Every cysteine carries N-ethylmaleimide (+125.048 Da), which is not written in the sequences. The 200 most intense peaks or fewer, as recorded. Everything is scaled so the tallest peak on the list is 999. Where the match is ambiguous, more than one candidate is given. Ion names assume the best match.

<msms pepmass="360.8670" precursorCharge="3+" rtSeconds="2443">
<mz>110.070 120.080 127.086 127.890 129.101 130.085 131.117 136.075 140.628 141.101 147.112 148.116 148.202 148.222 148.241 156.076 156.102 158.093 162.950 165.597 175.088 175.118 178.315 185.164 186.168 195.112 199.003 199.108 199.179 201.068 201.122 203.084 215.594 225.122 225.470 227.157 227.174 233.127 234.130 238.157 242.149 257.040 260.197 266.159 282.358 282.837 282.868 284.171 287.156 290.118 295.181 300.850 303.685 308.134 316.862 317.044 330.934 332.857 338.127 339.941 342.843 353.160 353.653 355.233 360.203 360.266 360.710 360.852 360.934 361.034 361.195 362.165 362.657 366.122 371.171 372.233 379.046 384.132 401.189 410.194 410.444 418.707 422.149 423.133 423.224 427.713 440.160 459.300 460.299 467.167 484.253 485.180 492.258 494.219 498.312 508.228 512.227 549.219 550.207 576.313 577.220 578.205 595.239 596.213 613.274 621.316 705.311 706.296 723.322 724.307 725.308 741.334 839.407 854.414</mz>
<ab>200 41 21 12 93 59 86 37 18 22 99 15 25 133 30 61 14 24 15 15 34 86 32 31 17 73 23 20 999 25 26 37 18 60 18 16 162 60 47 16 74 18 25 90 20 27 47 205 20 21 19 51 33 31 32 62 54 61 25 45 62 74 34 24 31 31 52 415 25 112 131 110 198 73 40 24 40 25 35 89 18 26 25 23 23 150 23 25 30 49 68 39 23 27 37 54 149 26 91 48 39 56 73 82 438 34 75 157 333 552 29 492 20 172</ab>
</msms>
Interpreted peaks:
* 199.18 = a(2)
* 724.31 = y(5)-NH3
* 741.33 = y(5)
* 613.27 = y(4)
* 723.32 = y(5)-H2O
* 284.17 = y(2)
* 110.07 = H immonium
* 362.66 = y(5)-NH3^2
* 854.41 = y(6)
* 227.17 = b(2)
* 427.71 = y(6)^2
* 512.23 = y(3)
* 147.11 = y(1)
* 129.10 = y(1)-H2O
* 266.16 = y(2)-H2O
* 242.15 = int IQ
* 366.12 = int CH
* 484.25 = y(7)^2
* 130.09 = y(1)-NH3
* 467.17 = int TCH
* 371.17 = y(5)^2
* 725.31 = y(5)-NH3 isotope
* 494.22 = y(3)-H2O
* 418.71 = y(6)-H2O^2
* 338.13 = int CH-CO
* 355.23 = int LIQ
* 148.12 = y(1) isotope
Best match: LLIQTCHK (confident, 99%)
Mass error: -0.5 ppm
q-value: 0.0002
Precursor neutral mass: 1079.579 Da
Stretches of unproven order: none

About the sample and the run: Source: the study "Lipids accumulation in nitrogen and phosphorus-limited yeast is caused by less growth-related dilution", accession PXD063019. Species in the dataset: Yarrowia lipolytica and Rhodotorula toruloides. Experimental condition: strain: IFO0880; material: cells; method: label-free data-dependent acquisition, Orbitrap Fusion Lumos. The digest was prepared with trypsin. Peptide fragmentation: HCD.